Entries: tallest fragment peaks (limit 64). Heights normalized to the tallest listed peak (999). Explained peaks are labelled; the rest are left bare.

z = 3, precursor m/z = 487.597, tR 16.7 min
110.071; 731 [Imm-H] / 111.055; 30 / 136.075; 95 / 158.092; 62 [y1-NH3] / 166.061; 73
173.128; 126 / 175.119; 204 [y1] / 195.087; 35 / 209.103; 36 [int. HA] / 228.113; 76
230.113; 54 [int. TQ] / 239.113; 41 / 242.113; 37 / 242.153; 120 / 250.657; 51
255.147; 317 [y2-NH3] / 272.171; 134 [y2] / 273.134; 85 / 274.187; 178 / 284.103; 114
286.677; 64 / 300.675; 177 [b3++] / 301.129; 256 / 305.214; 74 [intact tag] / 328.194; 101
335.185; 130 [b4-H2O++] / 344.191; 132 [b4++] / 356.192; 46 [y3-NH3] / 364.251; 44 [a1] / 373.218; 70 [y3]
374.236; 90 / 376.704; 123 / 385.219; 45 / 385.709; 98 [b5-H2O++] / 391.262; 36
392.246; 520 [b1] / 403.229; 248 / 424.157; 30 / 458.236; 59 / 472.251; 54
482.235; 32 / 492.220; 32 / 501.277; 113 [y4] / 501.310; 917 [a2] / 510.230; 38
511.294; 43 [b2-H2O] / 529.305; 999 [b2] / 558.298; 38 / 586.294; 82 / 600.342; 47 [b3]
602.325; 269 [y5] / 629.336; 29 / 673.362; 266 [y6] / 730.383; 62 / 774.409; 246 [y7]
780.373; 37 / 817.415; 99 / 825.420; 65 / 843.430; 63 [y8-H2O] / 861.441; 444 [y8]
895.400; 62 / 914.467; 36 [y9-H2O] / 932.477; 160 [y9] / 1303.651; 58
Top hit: (tmtpro)-SHASTATQTPR
P(correct): 99%
PTMs: a TMTpro tag on the N-terminus | Elemental formula: C54[13C]7H102N18[15N]2O21 | Explained intensity: 70% | Backbone bonds with an ion: 10 of 10 | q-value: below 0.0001 | Organism: Mus musculus | Order taken from the database: none

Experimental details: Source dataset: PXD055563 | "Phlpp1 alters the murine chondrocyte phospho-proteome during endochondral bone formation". Material from Mus musculus was analysed. Conditions of this sample: material: chondrocytes; extract: total protein (unenriched); fraction: 06. Protein digestion was performed with trypsin. Acquisition was done on Orbitrap Fusion Lumos.